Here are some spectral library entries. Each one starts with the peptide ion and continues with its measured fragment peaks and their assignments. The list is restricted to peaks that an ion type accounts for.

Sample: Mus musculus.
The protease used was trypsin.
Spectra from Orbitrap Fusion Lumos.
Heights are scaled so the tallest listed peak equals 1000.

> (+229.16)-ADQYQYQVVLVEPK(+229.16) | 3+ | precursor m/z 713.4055
136.08 | 733 imm(Y)
185.17 | 84 internal VL-CO
199.14 | 25 internal VV
200.14 | 28 internal QV-CO
201.12 | 24 internal VE-CO
213.16 | 72 internal VL
228.13 | 26 internal QV
229.12 | 25 internal VE
230.17 | 411 whole tag
237.17 | 26 y2^2
292.13 | 245 internal QY
301.21 | 31 b1
376.28 | 285 y1
416.24 | 190 b2
473.33 | 1000 y2
516.30 | 31 a3
544.29 | 525 b3
584.36 | 145 y3-H2O
602.37 | 152 y3
679.36 | 73 a4
701.44 | 151 y4
707.36 | 337 b4
807.42 | 89 a5
814.53 | 91 y5
835.42 | 719 b5
913.59 | 41 y6
970.49 | 46 a6
998.48 | 173 b6
1098.55 | 31 a7
1126.54 | 182 b7
1225.61 | 47 b8
1226.61 | 48 b8 13C
Chance of being right: 99%

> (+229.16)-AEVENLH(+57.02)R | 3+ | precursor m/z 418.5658
157.11 | 17 y1-H2O
158.09 | 56 y1-NH3
175.12 | 302 y1
185.10 | 111 y2^2
230.17 | 216 whole tag
241.65 | 25 y3^2
273.21 | 157 a1
280.18 | 20 internal LH(+57.02)-CO
301.21 | 356 b1
308.17 | 73 internal LH(+57.02)
351.19 | 33 y2-H2O
352.17 | 82 y2-NH3
369.20 | 183 y2
402.26 | 317 a2
422.22 | 21 internal NLH(+57.02)
430.25 | 1000 b2
465.26 | 15 y3-NH3
482.28 | 92 y3
501.32 | 143 a3
529.32 | 260 b3
579.30 | 48 y4-NH3
596.33 | 88 y4
630.37 | 51 a4
658.36 | 155 b4
707.36 | 21 y5-H2O
708.34 | 28 y5-NH3
725.37 | 38 y5
772.40 | 41 b5
Chance of being right: 90%

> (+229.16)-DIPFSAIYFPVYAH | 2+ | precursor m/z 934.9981
120.08 | 139 imm(F)
136.08 | 366 imm(Y)
156.08 | 1000 y1
169.13 | 219 internal PV-CO
197.13 | 224 internal PV
209.10 | 108 y2-H2O
217.13 | 73 internal PF-CO
227.11 | 303 y2
230.17 | 128 whole tag
245.13 | 88 internal PF
283.14 | 34 internal YF-CO
311.14 | 28 internal YF
314.15 | 56 internal PFS-H2O
332.16 | 61 internal PFS
344.20 | 33 internal FPV
345.20 | 777 b1
360.19 | 131 internal PVY
372.17 | 17 y3-H2O
390.18 | 111 y3
403.20 | 84 internal PFSA
430.29 | 255 a2
431.23 | 48 internal PVYA
458.28 | 634 b2
516.28 | 41 internal PFSAI
555.34 | 56 b3
586.30 | 47 y5
674.41 | 60 a4
679.35 | 17 internal PFSAIY
702.40 | 136 b4
761.44 | 53 a5
771.43 | 175 b5-H2O
789.44 | 299 b5
832.48 | 111 a6
842.46 | 126 b6-H2O
860.47 | 667 b6
945.56 | 67 a7
973.56 | 357 b7
1108.63 | 38 a8
1136.62 | 133 b8
1255.69 | 17 a9
1283.69 | 34 b9
Chance of being right: 99%